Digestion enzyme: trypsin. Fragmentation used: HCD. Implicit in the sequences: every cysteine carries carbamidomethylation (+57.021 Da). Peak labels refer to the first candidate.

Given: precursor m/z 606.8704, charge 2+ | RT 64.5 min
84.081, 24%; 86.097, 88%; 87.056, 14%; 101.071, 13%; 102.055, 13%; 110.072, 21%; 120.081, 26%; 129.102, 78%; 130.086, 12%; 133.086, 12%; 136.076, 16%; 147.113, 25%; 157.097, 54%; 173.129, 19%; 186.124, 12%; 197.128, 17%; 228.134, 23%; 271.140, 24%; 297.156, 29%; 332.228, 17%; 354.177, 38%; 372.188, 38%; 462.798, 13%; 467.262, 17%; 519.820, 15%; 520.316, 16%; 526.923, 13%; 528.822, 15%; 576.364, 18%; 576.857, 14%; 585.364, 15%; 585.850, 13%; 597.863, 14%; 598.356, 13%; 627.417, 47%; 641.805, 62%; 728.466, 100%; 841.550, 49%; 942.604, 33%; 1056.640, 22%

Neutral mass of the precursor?
Result 1211.726 Da; calc: (m/z − 1.00728) × 2.

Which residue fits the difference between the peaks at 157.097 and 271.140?
The residue matching the gap of 114.043 is asparagine (N), residue mass 114.043.

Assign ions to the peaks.
y(1) +K (147.113) | y(3) +GK (332.228) | y(6) +PVV (627.417) | y(7) +T (728.466) | y(8) +I (841.550) | y(9) +T (942.604) | y(10) +N (1056.640) | y(10)++ (528.822) | b(1) +[Carbamyl]-L (157.097) | b(2) +N (271.140) | b(3) +T (372.188) | y(1)-NH3 (130.086) | y(9)-H2O++ (462.798) | y(10)-H2O++ (519.820) | b(3)-H2O (354.177) | b(4)-H2O (467.262) | a(1) (129.102) | prec-H2O++ (597.863) | prec-NH3++ (598.356) | GK internal (186.124) | PV internal (197.128) | imm K-NH3 (84.081) | imm L/I (86.097) | imm N (87.056)

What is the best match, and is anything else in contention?
[Carbamyl]-LNTITPVVGKK (confidence 99%)

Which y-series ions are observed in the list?
y1, y3, y6, y7, y8, y9 and y10.